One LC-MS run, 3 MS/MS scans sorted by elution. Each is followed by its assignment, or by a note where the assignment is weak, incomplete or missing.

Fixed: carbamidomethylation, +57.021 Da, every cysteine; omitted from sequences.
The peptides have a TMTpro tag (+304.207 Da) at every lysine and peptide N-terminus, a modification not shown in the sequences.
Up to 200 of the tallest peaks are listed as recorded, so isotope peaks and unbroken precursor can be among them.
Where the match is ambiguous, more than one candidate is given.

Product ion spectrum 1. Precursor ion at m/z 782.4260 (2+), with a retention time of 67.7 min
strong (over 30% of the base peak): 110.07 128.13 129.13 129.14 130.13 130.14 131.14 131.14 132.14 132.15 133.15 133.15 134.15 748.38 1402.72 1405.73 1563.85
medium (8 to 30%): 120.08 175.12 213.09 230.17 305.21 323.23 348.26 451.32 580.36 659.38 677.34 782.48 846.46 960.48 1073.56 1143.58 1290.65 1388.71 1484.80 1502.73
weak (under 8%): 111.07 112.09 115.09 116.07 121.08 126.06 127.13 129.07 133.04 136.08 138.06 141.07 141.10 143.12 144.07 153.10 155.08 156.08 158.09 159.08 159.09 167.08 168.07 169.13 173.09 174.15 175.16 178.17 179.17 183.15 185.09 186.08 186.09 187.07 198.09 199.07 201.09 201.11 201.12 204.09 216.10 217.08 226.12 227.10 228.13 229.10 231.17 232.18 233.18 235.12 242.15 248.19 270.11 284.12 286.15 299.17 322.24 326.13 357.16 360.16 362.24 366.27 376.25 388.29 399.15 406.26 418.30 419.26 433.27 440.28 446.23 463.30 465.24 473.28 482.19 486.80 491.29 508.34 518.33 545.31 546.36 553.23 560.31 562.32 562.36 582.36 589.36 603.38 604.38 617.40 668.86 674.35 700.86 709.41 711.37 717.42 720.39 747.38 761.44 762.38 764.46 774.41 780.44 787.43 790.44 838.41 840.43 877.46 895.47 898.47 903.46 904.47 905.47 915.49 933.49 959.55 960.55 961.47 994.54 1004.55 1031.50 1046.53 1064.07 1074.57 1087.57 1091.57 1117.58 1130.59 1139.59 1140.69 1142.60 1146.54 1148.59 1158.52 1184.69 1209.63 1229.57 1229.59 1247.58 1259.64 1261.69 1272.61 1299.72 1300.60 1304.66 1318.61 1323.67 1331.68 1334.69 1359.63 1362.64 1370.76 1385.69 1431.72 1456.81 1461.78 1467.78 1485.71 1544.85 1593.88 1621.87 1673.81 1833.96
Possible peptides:
  WIGEDVSGLQR - 80%
Assigned peaks: 131.14 = reporter ion; 132.14 = reporter ion; 128.13 = reporter ion; 130.14 = reporter ion; 129.13 = reporter ion; 130.13 = reporter ion; 129.14 = reporter ion; 133.15 = reporter ion; 132.15 = reporter ion; 131.14 = reporter ion; 134.15 = reporter ion; 133.15 = reporter ion; 1563.85 = precursor; 659.38 = y6; 175.12 = y1; 305.21 = cleaved tag; 960.48 = y9; 1073.56 = y10; 905.47 = b5; 491.29 = b1; 774.41 = y7; 604.38 = b2; 463.30 = a1; 1148.59 = b8; 158.09 = y1-NH3; 127.13 = reporter ion; 286.15 = y2-NH3; 159.09 = imm W; 112.09 = imm R-NH3; 790.44 = b4; 560.31 = y5; 473.28 = y4; 1091.57 = b7; 903.46 = y8; 1004.55 = b6; 1261.69 = b9; 1130.59 = b8-H2O

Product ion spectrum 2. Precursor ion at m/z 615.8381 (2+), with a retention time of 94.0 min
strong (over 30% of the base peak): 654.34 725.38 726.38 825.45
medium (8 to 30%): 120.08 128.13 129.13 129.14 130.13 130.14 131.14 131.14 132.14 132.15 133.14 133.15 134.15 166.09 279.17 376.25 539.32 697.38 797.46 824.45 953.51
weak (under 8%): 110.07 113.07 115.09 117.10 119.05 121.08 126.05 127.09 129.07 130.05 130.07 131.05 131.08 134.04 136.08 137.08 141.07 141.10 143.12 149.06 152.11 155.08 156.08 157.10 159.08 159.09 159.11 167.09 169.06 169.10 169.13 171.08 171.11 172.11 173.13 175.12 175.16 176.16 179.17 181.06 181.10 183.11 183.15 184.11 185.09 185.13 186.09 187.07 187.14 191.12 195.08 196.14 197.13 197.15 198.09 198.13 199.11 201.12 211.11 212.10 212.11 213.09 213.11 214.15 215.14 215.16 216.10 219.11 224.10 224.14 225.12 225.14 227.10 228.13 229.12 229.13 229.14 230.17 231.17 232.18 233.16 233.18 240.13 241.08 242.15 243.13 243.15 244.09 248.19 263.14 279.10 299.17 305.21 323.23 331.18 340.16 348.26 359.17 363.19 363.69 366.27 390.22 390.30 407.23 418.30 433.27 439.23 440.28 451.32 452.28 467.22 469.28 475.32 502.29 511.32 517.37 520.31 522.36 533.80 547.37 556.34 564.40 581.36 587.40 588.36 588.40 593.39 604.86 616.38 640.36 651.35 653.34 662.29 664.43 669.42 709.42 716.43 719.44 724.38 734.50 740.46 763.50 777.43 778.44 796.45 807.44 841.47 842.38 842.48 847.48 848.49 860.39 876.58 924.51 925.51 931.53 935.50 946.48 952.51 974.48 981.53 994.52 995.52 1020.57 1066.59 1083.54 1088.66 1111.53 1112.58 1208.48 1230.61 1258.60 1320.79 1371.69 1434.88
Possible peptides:
  AYDAVQLF - 99%
Formula: C52[13C]7H88N10[15N]2O16
Monoisotopic mass: 1229.6617 Da
Precursor mass error: -0.0 ppm
Explained intensity: 62%
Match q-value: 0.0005
Source protein: Guanine nucleotide-binding protein G(z) subunit alpha (Gnaz, P19627)
Protein positions: 101-108
Protein's organism: Rattus norvegicus
Assigned peaks: 654.34 = b3; 725.38 = b4; 824.45 = b5; 376.25 = b1; 120.08 = imm F; 166.09 = y1; 132.14 = reporter ion; 131.14 = reporter ion; 279.17 = y2; 132.15 = reporter ion; 129.14 = reporter ion; 130.13 = reporter ion; 134.15 = reporter ion; 133.14 = reporter ion; 130.14 = reporter ion; 697.38 = a4; 128.13 = reporter ion; 539.32 = b2; 133.15 = reporter ion; 129.13 = reporter ion; 131.14 = reporter ion; 214.15 = int(QL-CO); 796.45 = a5; 952.51 = b6; 348.26 = a1; 228.13 = int(VQ); 305.21 = cleaved tag; 136.08 = imm Y; 167.09 = y1 isotope; 242.15 = int(QL); 121.08 = imm F isotope; 279.10 = int(YD); 143.12 = int(AV-CO); 511.32 = a2; 215.16 = int(QL-CO) isotope; 924.51 = a6; 229.14 = int(VQ) isotope; 299.17 = int(AVQ); 171.11 = int(AV); 243.15 = int(QL) isotope; 187.07 = int(DA); 407.23 = y3; 137.08 = imm Y isotope; 159.08 = int(DA-CO)

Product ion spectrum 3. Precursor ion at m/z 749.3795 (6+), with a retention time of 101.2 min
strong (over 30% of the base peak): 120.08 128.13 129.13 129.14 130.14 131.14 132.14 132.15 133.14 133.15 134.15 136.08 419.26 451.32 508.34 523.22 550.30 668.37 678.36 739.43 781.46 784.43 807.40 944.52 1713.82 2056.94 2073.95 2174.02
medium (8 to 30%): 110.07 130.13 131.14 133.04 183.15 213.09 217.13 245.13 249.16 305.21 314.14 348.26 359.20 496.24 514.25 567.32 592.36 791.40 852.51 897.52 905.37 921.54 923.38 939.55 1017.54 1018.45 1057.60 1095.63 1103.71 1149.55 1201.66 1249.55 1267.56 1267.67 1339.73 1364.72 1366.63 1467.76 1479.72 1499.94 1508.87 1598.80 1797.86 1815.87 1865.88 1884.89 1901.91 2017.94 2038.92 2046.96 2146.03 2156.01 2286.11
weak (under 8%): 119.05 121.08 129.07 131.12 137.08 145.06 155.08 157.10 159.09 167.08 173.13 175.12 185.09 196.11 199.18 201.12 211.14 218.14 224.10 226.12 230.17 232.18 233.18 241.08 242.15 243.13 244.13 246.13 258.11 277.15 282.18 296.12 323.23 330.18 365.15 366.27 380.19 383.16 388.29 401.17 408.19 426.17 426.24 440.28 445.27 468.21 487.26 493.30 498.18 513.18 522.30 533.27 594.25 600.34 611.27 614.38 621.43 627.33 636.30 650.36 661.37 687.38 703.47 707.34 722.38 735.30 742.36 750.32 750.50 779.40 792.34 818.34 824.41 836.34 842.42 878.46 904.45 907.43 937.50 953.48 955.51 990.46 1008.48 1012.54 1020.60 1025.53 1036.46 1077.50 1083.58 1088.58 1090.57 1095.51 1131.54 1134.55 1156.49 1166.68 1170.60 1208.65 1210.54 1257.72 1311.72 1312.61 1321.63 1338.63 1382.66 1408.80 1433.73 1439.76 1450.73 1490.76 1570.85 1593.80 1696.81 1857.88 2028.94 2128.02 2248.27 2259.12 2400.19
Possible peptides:
  NMQEPIALHEMDTSN[+0.9840]GVLLPFYDPDTSIIYLCGK - 90%
Formula: C188[13C]14H314N42[15N]4O62S3
Monoisotopic mass: 4490.2345 Da
Precursor mass error: -0.3 ppm
Explained intensity: 62%
Source protein: Coronin (Coro1c, A6J220)
Protein positions: 252-285
Protein's organism: Rattus norvegicus
Assigned peaks: 668.37 = y3; 508.34 = y2; 136.08 = imm Y; 419.26 = b1; 2073.95 = b16; 807.40 = b4; 523.22 = int(PFYD); 781.46 = y4; 944.52 = y5; 451.32 = y1; 1713.82 = b12; 132.15 = reporter ion; 133.14 = reporter ion; 678.36 = b3; 128.13 = reporter ion; 132.14 = reporter ion; 550.30 = b2; 120.08 = imm F; 2056.94 = b16-NH3; 131.14 = reporter ion; 130.14 = reporter ion; 134.15 = reporter ion; 129.14 = reporter ion; 133.15 = reporter ion; 129.13 = reporter ion; 130.13 = reporter ion; 131.14 = reporter ion; 1467.76 = b10; 1201.66 = b8; 1884.89 = b14-NH3; 2286.11 = b18; 217.13 = int(PF-CO); 1057.60 = y6; 245.13 = int(PF); 133.04 = imm C(cam); 1797.86 = b13-NH3; 2156.01 = b17-NH3; 314.14 = int(PDT); 110.07 = imm H; 1598.80 = b11; 305.21 = cleaved tag; 1017.54 = b6; 1901.91 = b14; 183.15 = int(PI-CO); 249.16 = int(IY-CO); 213.09 = int(DP); 514.25 = int(PDTSI); 627.33 = int(PDTSII); 1088.58 = b7; 277.15 = int(IY); 137.08 = imm Y isotope; 522.30 = a2; 296.12 = int(PDT-H2O); 401.17 = int(PDTS); 650.36 = a3; 408.19 = int(PFY); 211.14 = int(PI); 735.30 = int(PFYDPD); 661.37 = int(PIALHE); 185.09 = int(DP-CO); 258.11 = int(QE); 779.40 = a4; 1570.85 = y11; 282.18 = int(PIA); 1696.81 = b12-NH3; 533.27 = b2-NH3; 218.14 = int(PF-CO) isotope; 1134.55 = b18-H2O++; 426.17 = int(FYD); 513.18 = int(HEMD); 121.08 = imm F isotope; 1439.76 = a10; 1257.72 = y8; 201.12 = int(SI); 157.10 = int(GV); 246.13 = int(PF) isotope; 380.19 = int(LHE); 904.45 = b5; 173.13 = int(SI-CO); 1450.73 = b10-NH3

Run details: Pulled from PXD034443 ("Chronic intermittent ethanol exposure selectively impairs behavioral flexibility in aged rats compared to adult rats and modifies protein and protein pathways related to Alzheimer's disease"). Biological source: Rattus norvegicus. Conditions of this sample: material: hippocampus; time: aged (70 weeks old at start); tmt mix: ethanol gavage and water gavage rats; fraction: 1. Enzymatic digestion was performed using trypsin. Spectra were acquired on Q Exactive HF.